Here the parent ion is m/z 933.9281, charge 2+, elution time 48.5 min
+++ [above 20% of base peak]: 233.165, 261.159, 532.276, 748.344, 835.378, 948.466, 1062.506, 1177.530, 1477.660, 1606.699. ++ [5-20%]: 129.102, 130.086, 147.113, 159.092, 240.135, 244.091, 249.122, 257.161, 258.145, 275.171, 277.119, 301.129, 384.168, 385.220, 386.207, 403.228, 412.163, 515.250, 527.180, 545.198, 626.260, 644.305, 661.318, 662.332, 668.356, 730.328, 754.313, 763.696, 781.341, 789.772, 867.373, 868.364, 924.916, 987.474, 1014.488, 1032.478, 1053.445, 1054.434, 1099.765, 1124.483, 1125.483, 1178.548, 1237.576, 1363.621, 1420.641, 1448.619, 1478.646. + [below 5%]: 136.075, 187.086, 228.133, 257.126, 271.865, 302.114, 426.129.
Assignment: LFEGGWDNLSSEEQQK
Confidence: 99%
Other candidates: none
Modifications: none; Precursor mass error: -0.8 ppm; Protein's organism: Diaphorina citri; Observed mass: 1865.842 Da
Peak labels: 147.113 [y1] | 275.171 [y2] | 403.228 [y3] | 532.276 [y4] | 661.318 [y5] | 748.344 [y6] | 835.378 [y7] | 948.466 [y8] | 1062.506 [y9] | 1177.530 [y10] | 1363.621 [y11] | 1420.641 [y12] | 1477.660 [y13] | 1606.699 [y14] | 261.159 [b2] | 1032.478 [b9] | 129.102 [y1-H2O] | 130.086 [y1-NH3] | 257.161 [y2-H2O] | 258.145 [y2-NH3] | 385.220 [y3-H2O] | 386.207 [y3-NH3] | 515.250 [y4-NH3] | 730.328 [y6-H2O] | 233.165 [a2] | 924.916 [precursor-H2O^2] | 228.133 [internal NL] | 244.091 [internal EGG] | 249.122 [internal FE-CO] | 257.126 [internal QQ] | 277.119 [internal FE] | 301.129 [internal GGW] | 302.114 [internal WD] | 159.092 [imm(W)]

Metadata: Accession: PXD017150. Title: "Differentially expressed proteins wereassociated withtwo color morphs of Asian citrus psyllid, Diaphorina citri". The sample is from Diaphorina citri. enzyme=trypsin. The spectra were recorded on Q Exactive.